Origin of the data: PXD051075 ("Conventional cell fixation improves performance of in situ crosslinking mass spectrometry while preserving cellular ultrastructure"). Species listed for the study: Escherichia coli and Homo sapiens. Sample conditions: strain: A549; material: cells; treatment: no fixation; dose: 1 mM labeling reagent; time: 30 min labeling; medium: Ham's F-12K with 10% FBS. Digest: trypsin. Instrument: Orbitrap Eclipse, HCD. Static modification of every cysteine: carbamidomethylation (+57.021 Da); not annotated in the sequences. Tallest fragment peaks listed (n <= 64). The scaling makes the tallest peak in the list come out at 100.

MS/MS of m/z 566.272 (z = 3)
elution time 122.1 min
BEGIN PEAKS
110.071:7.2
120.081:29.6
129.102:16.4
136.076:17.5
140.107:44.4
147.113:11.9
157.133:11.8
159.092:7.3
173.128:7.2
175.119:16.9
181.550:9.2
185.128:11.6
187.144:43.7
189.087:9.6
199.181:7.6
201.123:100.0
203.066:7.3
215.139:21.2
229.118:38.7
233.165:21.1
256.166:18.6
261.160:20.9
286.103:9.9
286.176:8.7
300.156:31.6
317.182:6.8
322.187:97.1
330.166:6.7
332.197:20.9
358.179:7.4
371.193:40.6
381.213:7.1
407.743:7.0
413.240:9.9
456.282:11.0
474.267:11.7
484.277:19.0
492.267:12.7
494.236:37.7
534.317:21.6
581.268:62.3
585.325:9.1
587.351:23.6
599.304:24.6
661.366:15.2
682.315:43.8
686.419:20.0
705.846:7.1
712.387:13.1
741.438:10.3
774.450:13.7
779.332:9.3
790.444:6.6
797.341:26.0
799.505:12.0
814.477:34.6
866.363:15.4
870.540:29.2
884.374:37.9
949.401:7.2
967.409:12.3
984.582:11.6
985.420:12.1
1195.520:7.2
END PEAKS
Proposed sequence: DLAK[Propionyl]DITSDTSGDFR, probability 0.90
Molecular formula: C71H113N19O29 | Explained intensity: 63% | Backbone bonds with an ion: 12 of 14 | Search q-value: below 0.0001 | From protein: Annexin A1 (ANXA1, P04083) | Protein's organism: Homo sapiens | Order taken from the database: D1-L2, G12-D13
Peaks accounted for:
immonium F: 120.081
LA-CO internal: 157.133
y1: 175.119
LA internal: 185.128
IT-CO internal: 187.144
TS internal: 189.087
a2: 201.123
SD internal: 203.066
IT internal: 215.139
b2: 229.118
AK[Propionyl] internal: 256.166
b3: 300.156
y2: 322.187
DIT internal: 330.166
AK[Propionyl]D internal: 371.193
K[Propionyl]DI internal: 413.240
a4: 456.282
b4: 484.277
y4: 494.236
y5: 581.268
b5: 599.304
y6: 682.315
b6: 712.387
y7-H2O: 779.332
y7: 797.341
y8-H2O: 866.363
y8: 884.374
y9-H2O: 967.409
y9: 985.420
y11-H2O: 1195.520